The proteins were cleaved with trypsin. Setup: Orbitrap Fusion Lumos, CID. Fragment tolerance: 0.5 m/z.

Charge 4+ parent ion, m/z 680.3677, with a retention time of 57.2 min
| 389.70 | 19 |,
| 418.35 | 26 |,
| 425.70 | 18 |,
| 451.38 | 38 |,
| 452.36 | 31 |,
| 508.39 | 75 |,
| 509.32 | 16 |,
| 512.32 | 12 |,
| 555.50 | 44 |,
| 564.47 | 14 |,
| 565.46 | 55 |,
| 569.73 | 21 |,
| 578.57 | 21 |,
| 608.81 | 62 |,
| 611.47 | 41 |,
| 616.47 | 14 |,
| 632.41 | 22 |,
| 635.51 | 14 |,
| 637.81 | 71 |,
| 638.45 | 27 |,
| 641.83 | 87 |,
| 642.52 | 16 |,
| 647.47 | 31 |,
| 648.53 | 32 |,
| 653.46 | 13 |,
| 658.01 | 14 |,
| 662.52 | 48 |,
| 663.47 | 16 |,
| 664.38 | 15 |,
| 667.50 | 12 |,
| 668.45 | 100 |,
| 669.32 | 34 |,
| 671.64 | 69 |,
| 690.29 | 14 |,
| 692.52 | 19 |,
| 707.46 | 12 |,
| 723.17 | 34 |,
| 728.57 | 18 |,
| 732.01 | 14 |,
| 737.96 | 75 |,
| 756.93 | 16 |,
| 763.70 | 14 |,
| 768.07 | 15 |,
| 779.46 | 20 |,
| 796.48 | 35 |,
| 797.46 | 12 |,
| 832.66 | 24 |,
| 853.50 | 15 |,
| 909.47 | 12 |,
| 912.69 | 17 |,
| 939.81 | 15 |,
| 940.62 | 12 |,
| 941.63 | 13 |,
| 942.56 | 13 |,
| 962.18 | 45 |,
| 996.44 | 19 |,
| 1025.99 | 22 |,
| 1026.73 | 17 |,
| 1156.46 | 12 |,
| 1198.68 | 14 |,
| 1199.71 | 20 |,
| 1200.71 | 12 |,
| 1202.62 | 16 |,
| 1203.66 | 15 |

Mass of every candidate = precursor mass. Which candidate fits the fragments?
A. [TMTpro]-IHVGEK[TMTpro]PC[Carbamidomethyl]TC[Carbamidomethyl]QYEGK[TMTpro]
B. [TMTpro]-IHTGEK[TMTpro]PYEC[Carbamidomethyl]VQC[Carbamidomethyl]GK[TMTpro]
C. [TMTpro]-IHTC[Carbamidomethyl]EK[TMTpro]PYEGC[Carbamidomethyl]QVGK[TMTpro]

Candidate B: [TMTpro]-IHTGEK[TMTpro]PYEC[Carbamidomethyl]VQC[Carbamidomethyl]GK[TMTpro].

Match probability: 0.95
Fragment matches:
ion	m/z
b1	418.35
y1	451.38
y2	508.39
y2 iso1	509.32
b2 or b9^3	555.50
b10^3	608.81
b11^3	641.83
y3	668.45
y3 iso1	669.32
y9^2	723.17
b13^3	737.96
b8^2 or y14^3	768.07
y4-NH3	779.46
y4	796.48
y4 iso1	797.46
b9^2	832.66
b10^2	912.69
b11^2	962.18